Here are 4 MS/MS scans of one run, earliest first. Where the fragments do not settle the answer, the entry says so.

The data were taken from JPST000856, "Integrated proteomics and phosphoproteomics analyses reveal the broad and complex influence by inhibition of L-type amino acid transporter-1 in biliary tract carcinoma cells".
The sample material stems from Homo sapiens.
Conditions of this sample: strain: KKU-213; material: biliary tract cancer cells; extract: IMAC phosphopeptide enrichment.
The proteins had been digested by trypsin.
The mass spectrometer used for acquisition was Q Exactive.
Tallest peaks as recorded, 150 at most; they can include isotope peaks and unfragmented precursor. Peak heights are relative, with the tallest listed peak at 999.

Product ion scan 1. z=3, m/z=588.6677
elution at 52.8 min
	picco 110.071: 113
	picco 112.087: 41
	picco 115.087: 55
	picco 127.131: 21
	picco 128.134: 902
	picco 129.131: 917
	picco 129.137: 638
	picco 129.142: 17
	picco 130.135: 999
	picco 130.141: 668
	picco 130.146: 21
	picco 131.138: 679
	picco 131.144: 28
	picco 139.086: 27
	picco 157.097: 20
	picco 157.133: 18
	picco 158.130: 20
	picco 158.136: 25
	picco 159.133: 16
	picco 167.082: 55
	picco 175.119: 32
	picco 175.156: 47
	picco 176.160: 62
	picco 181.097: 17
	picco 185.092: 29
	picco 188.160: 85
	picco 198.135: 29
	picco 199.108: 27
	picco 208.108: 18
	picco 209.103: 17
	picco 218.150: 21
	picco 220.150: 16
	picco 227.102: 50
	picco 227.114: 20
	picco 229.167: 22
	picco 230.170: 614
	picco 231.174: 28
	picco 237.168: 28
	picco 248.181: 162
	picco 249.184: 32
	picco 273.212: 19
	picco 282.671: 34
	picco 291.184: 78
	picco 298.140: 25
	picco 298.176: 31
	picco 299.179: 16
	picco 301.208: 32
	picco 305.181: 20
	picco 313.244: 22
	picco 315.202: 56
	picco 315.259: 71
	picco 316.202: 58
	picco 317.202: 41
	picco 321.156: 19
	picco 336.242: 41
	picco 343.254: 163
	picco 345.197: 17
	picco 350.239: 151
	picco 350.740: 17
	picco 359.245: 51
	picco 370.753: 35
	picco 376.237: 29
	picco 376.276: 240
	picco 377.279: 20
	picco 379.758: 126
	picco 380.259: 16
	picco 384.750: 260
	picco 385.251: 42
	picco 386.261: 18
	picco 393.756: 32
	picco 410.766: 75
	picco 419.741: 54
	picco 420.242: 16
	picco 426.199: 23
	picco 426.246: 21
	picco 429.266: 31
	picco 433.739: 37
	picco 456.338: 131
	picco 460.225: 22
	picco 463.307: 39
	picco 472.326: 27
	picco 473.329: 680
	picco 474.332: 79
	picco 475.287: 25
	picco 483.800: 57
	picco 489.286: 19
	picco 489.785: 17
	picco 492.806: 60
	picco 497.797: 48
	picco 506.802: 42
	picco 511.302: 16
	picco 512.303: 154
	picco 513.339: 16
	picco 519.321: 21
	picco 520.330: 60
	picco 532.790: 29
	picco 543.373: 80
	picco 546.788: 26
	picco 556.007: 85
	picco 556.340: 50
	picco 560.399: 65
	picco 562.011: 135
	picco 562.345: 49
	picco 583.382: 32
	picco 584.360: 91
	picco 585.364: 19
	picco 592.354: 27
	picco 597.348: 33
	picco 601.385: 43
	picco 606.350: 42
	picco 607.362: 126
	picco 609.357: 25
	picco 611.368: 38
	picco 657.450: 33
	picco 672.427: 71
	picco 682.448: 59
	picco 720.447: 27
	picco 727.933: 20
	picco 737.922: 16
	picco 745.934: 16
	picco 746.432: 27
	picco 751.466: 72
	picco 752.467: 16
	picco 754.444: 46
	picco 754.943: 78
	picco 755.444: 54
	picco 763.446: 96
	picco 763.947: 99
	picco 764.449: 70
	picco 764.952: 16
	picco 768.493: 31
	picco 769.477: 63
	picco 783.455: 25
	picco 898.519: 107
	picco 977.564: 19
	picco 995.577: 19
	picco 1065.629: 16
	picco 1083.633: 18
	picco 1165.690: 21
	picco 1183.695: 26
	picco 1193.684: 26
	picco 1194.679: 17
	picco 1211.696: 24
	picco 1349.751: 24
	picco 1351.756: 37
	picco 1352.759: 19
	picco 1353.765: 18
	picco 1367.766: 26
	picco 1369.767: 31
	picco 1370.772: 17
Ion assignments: 112.087 is imm R-NH3, 127.131 is reporter, 128.134 is reporter, 129.131 is reporter, 129.137 is reporter, 129.142 is reporter, 130.135 is reporter, 130.141 is reporter, 130.146 is reporter, 131.138 is reporter, 131.144 is reporter, 230.170 is intact tag, 231.174 is intact tag M+1, 237.168 is y2++, 298.140 is internal PEA, 315.259 is a1, 343.254 is b1, 350.239 is b4++, 350.740 is b4++ M+1, 359.245 is y1-NH3, 376.276 is y1, 377.279 is y1 M+1, 384.750 is b5-H3PO4++, 385.251 is b5-H3PO4++ M+1, 426.199 is internal PEAQ, 433.739 is b5++, 456.338 is b2, 473.329 is y2, 474.332 is y2 M+1, 497.797 is b7-H3PO4++, 543.373 is b3, 546.788 is b7++, 556.007 is precursor-H3PO4+++, 556.340 is precursor-H3PO4+++ M+1, 584.360 is y3-NH3, 585.364 is y3-NH3 M+1, 597.348 is b9-H3PO4++, 601.385 is y3, 672.427 is y4, 682.448 is b4-NH3, 768.493 is b5-H3PO4, 783.455 is y5-H2O, 898.519 is y6, 1065.629 is b8-H3PO4, 1193.684 is b9-H3PO4, 1194.679 is b9-H3PO4 M+1
ID: (tmt)-LLSRS(ph)PEAQPK(tmt), probability 99%
Mods: a TMT 6/10/11-plex tag on the N-terminus, phosphorylation on S5 and a TMT 6/10/11-plex tag on K11 | Elemental formula: C69[13C]8H133N18[15N]2O24P | Mass error: +3.6 ppm | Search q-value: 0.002

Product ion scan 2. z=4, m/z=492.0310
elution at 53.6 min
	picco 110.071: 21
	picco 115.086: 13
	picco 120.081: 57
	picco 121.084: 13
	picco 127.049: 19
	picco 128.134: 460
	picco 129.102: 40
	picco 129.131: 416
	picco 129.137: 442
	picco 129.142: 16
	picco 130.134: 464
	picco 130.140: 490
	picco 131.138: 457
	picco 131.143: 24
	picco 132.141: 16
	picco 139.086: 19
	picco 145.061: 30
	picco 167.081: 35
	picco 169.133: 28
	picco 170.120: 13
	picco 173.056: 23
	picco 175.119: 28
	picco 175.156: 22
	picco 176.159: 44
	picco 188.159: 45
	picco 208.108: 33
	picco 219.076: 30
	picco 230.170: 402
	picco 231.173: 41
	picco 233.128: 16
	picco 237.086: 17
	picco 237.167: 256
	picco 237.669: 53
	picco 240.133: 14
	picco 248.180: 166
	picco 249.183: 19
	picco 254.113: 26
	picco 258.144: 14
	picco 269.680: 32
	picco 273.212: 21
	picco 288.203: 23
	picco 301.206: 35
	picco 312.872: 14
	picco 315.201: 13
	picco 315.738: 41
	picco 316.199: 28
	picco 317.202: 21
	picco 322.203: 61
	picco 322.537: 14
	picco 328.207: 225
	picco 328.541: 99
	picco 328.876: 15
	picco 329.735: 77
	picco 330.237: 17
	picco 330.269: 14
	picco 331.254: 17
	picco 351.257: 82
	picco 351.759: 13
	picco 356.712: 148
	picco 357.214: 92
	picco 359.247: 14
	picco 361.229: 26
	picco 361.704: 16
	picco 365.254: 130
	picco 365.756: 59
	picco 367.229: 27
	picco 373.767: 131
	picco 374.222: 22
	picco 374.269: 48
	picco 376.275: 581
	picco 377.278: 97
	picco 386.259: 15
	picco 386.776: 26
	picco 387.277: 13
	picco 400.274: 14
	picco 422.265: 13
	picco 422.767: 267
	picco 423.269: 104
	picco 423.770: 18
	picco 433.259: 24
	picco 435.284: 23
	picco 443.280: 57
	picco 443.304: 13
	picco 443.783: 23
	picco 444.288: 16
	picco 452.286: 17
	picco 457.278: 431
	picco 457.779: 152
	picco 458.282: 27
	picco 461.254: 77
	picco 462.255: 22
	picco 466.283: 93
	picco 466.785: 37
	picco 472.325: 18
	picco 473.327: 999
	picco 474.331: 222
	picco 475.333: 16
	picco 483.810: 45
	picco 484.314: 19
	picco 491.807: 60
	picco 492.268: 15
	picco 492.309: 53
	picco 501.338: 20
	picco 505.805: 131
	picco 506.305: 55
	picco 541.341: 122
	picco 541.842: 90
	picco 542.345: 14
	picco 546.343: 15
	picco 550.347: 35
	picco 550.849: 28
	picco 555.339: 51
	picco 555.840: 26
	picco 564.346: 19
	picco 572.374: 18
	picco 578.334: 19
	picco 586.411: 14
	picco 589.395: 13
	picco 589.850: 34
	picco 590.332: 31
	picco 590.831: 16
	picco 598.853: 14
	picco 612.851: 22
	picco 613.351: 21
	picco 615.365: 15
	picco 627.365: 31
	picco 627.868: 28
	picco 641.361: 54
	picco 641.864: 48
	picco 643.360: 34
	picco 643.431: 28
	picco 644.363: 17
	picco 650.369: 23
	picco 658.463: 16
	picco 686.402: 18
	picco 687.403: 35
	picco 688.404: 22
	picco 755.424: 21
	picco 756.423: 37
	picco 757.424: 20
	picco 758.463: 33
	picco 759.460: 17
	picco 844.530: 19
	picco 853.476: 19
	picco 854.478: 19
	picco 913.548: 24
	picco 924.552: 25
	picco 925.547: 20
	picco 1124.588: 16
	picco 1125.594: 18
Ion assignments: 128.134 is reporter, 129.131 is reporter, 129.137 is reporter, 129.142 is reporter, 130.134 is reporter, 130.140 is reporter, 131.138 is reporter, 131.143 is reporter, 132.141 is reporter M+1, 145.061 is internal N(deam)G-CO, 173.056 is internal N(deam)G, 230.170 is intact tag, 231.173 is intact tag M+1, 237.167 is y2++, 237.669 is y2++ M+1, 273.212 is a1, 301.206 is b1, 329.735 is b2++, 330.237 is b2++ M+1, 359.247 is y1-NH3, 365.254 is b3++, 365.756 is b3++ M+1, 376.275 is y1, 377.278 is y1 M+1, 422.767 is b4++, 423.269 is b4++ M+1, 423.770 is b4++ M+2, 457.278 is b5-H3PO4++, 457.779 is b5-H3PO4++ M+1, 458.282 is b5-H3PO4++ M+2, 473.327 is y2, 474.331 is y2 M+1, 475.333 is y2 M+2, 505.805 is b6-H3PO4++, 506.305 is b6-H3PO4++ M+1, 555.339 is b7-H3PO4++, 555.840 is b7-H3PO4++ M+1, 586.411 is y3, 612.851 is b8-H3PO4++, 613.351 is b8-H3PO4++ M+1, 641.361 is b9-H3PO4++, 641.864 is b9-H3PO4++ M+1, 643.431 is y4, 658.463 is b2, 758.463 is y5, 759.460 is y5 M+1, 844.530 is b4, 913.548 is b5-H3PO4
ID: (tmt)-AK(tmt)ADS(ph)PVN(deam)GLPK(tmt), probability 90%
Mods: a TMT 6/10/11-plex tag on the N-terminus, a TMT 6/10/11-plex tag on K2, phosphorylation on S5, deamidation on N8 and a TMT 6/10/11-plex tag on K12 | Elemental formula: C76[13C]12H149N17[15N]3O27P | Mass error: -0.2 ppm

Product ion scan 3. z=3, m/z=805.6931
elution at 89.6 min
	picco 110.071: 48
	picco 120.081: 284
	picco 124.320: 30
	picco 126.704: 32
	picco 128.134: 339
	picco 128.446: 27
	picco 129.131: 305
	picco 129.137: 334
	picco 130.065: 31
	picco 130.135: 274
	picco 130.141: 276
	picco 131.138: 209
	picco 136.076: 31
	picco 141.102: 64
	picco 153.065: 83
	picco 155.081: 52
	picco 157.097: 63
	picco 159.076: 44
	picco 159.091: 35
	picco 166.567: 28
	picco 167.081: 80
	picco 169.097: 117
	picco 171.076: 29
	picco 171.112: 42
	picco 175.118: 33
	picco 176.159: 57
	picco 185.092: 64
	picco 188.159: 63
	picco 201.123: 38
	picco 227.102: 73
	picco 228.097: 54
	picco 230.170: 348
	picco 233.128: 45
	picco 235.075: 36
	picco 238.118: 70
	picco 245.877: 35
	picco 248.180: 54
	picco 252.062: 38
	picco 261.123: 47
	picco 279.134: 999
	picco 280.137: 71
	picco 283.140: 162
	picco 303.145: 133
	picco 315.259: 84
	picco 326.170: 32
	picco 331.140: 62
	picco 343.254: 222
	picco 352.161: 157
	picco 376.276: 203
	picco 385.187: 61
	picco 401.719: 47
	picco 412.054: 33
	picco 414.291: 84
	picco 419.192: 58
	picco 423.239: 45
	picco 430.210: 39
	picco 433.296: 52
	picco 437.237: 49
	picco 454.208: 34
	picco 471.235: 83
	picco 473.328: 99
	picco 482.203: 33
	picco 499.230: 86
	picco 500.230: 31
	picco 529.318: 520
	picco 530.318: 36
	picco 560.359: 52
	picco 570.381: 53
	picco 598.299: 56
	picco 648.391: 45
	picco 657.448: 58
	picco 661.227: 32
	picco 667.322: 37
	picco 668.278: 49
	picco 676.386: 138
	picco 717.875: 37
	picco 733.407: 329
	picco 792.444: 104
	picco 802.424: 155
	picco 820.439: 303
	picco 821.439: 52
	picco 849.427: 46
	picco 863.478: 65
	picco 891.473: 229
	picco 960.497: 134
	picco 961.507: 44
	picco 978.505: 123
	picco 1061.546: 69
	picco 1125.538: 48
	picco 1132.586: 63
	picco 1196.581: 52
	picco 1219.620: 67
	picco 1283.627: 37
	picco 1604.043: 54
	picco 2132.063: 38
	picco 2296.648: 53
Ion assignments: 120.081 is imm F, 128.134 is reporter, 129.131 is reporter, 129.137 is reporter, 130.135 is reporter, 130.141 is reporter, 131.138 is reporter, 136.076 is imm Y, 141.102 is internal PA-CO, 157.097 is internal VG, 159.076 is internal SA, 167.081 is internal SP-H2O, 169.097 is internal PA, 185.092 is internal SP, 230.170 is intact tag, 235.075 is internal SM(ox), 261.123 is y2-H2O, 279.134 is y2, 280.137 is y2 M+1, 283.140 is internal PAN, 315.259 is a1, 343.254 is b1, 414.291 is b2, 419.192 is y4-H3PO4, 529.318 is b3, 530.318 is b3 M+1, 648.391 is a4, 676.386 is b4, 733.407 is b5, 792.444 is a6, 802.424 is b6-H2O, 820.439 is b6, 821.439 is b6 M+1, 863.478 is a7, 891.473 is b7, 960.497 is b8-H2O, 961.507 is b8-H2O M+1, 978.505 is b8, 1061.546 is b9-CH4SO, 1125.538 is b9, 1132.586 is b10-CH4SO, 1196.581 is b10, 1219.620 is b11-CH4SO
ID: (tmt)-LADFGSASM(ox)ASPANSFVGT(ph)PY, probability 60% / (tmt)-LADFGSASM(ox)AS(ph)PANSFVGTPY, probability 20% / (tmt)-LADFGSASM(ox)ASPANS(ph)FVGTPY, probability 15%

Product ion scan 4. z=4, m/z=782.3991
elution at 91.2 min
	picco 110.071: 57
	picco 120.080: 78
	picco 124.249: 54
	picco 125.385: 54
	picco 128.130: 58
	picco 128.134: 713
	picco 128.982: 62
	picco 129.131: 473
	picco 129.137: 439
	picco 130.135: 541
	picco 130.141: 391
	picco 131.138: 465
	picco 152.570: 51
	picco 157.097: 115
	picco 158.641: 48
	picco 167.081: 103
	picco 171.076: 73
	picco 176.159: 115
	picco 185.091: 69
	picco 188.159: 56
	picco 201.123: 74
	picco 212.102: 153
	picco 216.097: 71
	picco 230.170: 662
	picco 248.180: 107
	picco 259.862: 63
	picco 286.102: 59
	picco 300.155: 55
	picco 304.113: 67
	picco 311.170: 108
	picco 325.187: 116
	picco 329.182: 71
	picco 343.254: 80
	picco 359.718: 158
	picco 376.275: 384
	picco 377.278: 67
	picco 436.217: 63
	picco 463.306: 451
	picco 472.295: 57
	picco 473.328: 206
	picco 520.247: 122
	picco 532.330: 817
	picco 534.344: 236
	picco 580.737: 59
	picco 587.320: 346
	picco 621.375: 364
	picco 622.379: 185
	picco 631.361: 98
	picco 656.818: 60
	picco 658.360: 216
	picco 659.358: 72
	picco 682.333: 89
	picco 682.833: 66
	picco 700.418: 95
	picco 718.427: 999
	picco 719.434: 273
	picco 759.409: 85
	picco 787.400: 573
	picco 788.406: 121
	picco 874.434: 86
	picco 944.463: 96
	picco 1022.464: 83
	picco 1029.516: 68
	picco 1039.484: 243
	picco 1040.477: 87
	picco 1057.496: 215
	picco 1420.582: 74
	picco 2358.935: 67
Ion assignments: 128.130 is reporter, 128.134 is reporter, 129.131 is reporter, 129.137 is reporter, 130.135 is reporter, 130.141 is reporter, 131.138 is reporter, 157.097 is internal PS-CO, 167.081 is internal PS-H2O, 185.091 is internal PS, 201.123 is internal SL, 212.102 is internal NP, 216.097 is internal QS, 230.170 is intact tag, 286.102 is internal STD-H2O, 300.155 is internal DAL, 304.113 is internal STD, 311.170 is internal LQS-H2O, 325.187 is internal PNL, 329.182 is internal LQS, 343.254 is b1, 359.718 is y5++, 376.275 is y1, 377.278 is y1 M+1, 463.306 is y2, 472.295 is b2, 534.344 is y3, 587.320 is b3, 621.375 is y4, 622.379 is y4 M+1, 658.360 is b4, 659.358 is b4 M+1, 700.418 is y5-H2O, 718.427 is y5, 719.434 is y5 M+1, 759.409 is a5, 787.400 is b5, 788.406 is b5 M+1, 874.434 is b6, 1057.496 is b8-H3PO4
ID: (tmt)-LEDAESS(ph)NPNLQSLLSTDALPSASK(tmt) isolated at M+1, probability 70% / (tmt)-LEDAESS(ph)NPN(deam)LQSLLSTDALPSASK(tmt), probability 5% / (tmt)-LEDAESSNPNLQS(ph)LLSTDALPSASK(tmt) isolated at M+1, probability 5% / (tmt)-LEDAESSNPNLQSLLS(ph)TDALPSASK(tmt) isolated at M+1, probability 5%